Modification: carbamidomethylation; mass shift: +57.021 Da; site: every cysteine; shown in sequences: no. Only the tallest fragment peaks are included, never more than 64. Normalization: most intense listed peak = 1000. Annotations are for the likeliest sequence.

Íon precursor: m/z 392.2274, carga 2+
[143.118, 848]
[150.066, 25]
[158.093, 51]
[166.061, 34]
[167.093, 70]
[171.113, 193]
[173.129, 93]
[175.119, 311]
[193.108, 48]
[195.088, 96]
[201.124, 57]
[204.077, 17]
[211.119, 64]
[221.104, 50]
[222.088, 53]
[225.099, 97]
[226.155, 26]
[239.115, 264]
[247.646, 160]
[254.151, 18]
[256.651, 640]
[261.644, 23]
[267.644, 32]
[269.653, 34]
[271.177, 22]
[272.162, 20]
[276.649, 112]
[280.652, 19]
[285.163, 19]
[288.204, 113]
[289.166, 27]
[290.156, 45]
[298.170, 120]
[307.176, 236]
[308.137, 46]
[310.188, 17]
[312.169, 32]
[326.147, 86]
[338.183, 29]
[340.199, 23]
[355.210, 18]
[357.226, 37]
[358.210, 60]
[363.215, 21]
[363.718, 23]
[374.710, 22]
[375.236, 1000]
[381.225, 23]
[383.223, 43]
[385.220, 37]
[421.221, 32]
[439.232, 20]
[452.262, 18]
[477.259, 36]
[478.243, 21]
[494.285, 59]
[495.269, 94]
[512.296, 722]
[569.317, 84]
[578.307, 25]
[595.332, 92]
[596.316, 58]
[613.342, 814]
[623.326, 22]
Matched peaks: y1 +R (175.119), y2 +I (288.204), y3 +S (375.236), y4 +H (512.296), y4^2 (256.651), y5 +T (613.342), y5^2 (307.176), y6^2 +L (363.718), b2 +GL (171.113), b3 +T (272.162), y1-NH3 (158.093), y2-NH3 (271.177), y3-H2O (357.226), y3-NH3 (358.210), y4-H2O (494.285), y4-NH3 (495.269), y4-H2O^2 (247.646), y5-H2O (595.332), y5-NH3 (596.316), y5-H2O^2 (298.170), b3-H2O (254.151), b5-H2O (478.243), a2 (143.118), p-H2O^2 (383.223), internal SI-CO (173.129), internal SI (201.124), internal TH-CO (211.119), internal TH-H2O (221.104), internal HS (225.099), internal TH (239.115), internal THS-H2O (308.137), internal THS (326.147), internal HSI (338.183), internal LTHS (439.232)
Top candidate: GLTHSIR [0.99]
Mods: none
Monoisotopic mass: 782.4399 Da
Share of listed intensity explained: 86%
Taxon: Mus musculus
Precursor neutral mass: 782.440 Da
Stretches of unproven order: none

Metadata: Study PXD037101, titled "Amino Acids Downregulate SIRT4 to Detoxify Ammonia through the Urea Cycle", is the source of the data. The sample was prepared from Mus musculus. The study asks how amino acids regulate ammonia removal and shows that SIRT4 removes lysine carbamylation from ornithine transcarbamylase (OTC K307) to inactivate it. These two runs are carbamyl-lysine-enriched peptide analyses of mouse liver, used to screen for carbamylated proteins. Sample conditions: material: liver; extract: carbamyl-lysine peptide immunoenrichment. The protein sample was treated with trypsin for digestion. Instrument used: Orbitrap Fusion Lumos. Fragmentation used: HCD.